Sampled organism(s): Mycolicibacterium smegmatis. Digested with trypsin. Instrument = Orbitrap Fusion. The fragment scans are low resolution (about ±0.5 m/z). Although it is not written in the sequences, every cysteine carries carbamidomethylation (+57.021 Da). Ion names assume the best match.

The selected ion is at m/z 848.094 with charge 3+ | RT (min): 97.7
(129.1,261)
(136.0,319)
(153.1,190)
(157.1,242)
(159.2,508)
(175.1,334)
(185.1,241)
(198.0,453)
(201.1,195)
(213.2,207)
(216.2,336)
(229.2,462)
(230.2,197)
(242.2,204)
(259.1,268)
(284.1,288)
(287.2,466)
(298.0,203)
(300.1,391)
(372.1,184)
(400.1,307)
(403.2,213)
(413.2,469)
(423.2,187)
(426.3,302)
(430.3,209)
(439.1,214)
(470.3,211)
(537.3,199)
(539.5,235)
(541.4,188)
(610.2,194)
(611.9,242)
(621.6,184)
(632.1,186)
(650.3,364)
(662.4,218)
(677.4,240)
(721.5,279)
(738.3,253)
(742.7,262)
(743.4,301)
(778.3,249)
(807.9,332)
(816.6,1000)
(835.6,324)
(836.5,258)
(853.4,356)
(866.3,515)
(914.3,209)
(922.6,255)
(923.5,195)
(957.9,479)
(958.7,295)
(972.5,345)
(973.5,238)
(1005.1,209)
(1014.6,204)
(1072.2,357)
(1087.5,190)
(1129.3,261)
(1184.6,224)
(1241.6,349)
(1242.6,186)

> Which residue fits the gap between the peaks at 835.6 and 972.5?
The residue mass of histidine (H) is 137.1, which matches the gap of 136.9.

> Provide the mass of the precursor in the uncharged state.
That works out to 2541.260 Da: (m/z − 1.00728) × 3.

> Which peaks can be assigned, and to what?
175.1 y1, 423.2 y3, 650.3 y6, 721.5 y7, 835.6 y8, 972.5 y9, 1087.5 y10, 1184.6 y11, 1241.6 y12, 621.6 y12++, 816.6 y15++, 866.3 y16++, 922.6 y17++, 957.9 y18++, 1014.6 y19++, 1072.2 y20++, 159.2 b2, 216.2 b3, 287.2 b4, 400.1 b5, 157.1 y1-H2O, 198.0 b3-H2O, 610.2 b7-H2O, 259.1 y2-NH3 or a4, 973.5 y9 isotope, 1242.6 y12 isotope

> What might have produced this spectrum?
1) ASGALDLALVFNEGPDHNAAGVFTR, 0.99

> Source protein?
Arginine biosynthesis bifunctional protein ArgJ (argJ, A0QYT1), residues 28 to 52.